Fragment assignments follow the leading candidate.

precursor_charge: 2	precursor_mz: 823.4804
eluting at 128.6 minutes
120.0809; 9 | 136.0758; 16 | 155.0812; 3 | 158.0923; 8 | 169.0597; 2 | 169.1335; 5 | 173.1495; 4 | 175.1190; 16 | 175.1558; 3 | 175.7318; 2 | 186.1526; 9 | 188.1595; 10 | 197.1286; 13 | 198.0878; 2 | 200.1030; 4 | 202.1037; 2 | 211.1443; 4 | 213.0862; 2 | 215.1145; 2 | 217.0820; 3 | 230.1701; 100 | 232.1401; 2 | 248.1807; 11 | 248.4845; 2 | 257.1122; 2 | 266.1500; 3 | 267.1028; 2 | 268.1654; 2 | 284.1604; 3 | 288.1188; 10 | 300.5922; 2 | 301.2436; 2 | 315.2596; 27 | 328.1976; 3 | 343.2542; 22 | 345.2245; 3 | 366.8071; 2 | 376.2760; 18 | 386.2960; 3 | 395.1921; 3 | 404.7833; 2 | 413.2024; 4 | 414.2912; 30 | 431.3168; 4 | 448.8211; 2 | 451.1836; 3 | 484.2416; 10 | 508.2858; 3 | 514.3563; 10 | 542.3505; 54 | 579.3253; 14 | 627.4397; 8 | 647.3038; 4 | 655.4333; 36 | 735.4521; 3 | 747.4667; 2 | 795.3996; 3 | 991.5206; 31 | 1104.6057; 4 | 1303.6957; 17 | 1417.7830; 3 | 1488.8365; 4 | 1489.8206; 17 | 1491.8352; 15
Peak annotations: 175.12 y1, 232.14 y2, 345.22 y3, 508.29 y4, 579.33 y5, 795.40 y7, 991.52 y9, 1104.61 y10, 1303.70 y12, 343.25 b1, 414.29 b2, 542.35 b3, 655.43 b4, 158.09 y1-NH3, 215.11 y2-NH3, 328.20 y3-NH3, 315.26 a1, 386.30 a2, 514.36 a3, 627.44 a4, 169.13 internal PV-CO, 197.13 internal PV, 200.10 internal AQ, 211.14 internal IP, 217.08 internal SE, 266.15 internal PVS-H2O, 284.16 internal PVS, 288.12 internal SEA, 413.20 internal PVSE, 451.18 internal SEAY, 484.24 internal PVSEA, 647.30 internal PVSEAY, 136.08 immonium Y, 230.17 cleaved tag
ID: (+229.16)-IAQIPVSEAYLGR
Posterior probability: 0.99
PTMs: a TMT 6/10/11-plex tag on the N-terminus; Monoisotopic mass: 1644.9402 Da; Intensity explained: 77%; Protein's organism: Arabidopsis thaliana; Measured neutral mass: 1644.946 Da

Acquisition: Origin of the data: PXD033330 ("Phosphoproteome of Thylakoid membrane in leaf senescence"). The sample was obtained from Arabidopsis thaliana. Recorded for this sample: material: leaf thylakoid membrane; extract: phosphopeptides (Fe3+-NTA IMAC enrichment); fraction: 03. The digestion used trypsin. Which instrument? Q Exactive.